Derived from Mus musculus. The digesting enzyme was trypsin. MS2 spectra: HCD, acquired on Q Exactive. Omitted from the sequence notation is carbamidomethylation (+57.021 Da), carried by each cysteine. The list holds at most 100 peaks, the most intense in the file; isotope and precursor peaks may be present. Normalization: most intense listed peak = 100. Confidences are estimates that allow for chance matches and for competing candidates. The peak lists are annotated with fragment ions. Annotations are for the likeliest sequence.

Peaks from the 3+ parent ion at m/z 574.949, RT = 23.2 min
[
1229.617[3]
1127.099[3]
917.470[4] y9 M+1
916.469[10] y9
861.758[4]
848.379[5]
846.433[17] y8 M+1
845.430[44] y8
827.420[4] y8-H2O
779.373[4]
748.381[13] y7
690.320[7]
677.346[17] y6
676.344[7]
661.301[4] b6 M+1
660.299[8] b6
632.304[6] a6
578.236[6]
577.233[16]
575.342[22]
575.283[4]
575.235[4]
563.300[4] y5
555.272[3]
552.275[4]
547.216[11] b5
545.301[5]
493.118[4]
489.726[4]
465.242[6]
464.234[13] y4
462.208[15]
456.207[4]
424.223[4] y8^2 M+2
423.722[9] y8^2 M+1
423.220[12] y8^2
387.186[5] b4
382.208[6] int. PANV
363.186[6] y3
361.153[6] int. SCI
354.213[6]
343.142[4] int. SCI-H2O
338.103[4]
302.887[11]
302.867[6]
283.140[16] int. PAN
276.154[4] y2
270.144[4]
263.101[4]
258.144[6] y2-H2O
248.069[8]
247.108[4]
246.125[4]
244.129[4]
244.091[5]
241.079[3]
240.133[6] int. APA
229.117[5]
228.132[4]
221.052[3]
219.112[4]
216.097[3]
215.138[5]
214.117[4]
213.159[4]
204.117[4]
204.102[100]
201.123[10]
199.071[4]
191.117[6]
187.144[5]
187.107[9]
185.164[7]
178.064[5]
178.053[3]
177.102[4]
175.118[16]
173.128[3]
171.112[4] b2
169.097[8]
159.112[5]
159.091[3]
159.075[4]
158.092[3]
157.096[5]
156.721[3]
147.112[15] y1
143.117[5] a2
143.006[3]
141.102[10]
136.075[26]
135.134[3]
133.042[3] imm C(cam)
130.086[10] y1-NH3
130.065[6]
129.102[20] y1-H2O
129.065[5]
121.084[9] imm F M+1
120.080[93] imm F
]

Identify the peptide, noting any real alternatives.
LGESCIFAPANVTSEK
Confidence in the match: confident, 99%
Alternative assignments: none

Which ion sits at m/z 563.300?
m/z 563.300 is y5: the last 5 residues (VTSEK), charge 1+.

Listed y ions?
y1, y2, y3, y4, y5, y6, y7, y8 and y9.

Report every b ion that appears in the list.
b2, b4, b5 and b6.